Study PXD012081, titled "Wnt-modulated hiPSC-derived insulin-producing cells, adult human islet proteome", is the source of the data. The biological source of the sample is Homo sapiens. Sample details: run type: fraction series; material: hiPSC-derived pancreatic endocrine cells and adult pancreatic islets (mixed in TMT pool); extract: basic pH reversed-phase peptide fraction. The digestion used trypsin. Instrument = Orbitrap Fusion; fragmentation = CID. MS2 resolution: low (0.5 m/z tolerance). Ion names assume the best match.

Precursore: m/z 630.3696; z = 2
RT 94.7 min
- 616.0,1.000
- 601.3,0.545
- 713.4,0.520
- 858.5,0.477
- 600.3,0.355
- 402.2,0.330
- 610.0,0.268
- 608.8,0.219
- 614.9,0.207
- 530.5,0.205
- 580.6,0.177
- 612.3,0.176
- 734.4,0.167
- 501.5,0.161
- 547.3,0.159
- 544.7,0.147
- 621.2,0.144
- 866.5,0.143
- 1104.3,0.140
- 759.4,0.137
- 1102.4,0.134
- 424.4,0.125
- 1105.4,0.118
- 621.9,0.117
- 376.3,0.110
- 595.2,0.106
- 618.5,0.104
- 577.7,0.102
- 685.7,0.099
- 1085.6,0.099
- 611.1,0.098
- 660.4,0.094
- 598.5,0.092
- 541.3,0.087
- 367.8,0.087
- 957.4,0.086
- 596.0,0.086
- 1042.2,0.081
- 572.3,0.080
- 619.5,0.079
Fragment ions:
ion	m/z
b2	402.2
b3	501.5
y4	547.3
a4	572.3
b4	600.3
precursor-H2O++	621.2
y5	660.4
b5	713.4
y6	759.4
y7	858.5
b7	957.4
b8	1085.6
Best candidate: (tmt)-GDVVLPFQR
How sure: confident
Competing matches: -
Modifications: a TMT 6/10/11-plex tag on the N-terminus; Formula: C55[13C]4H95N14[15N]O15; Calculated mass: 1258.7237 Da; Explained intensity: 34%; Precursor neutral mass: 1258.725 Da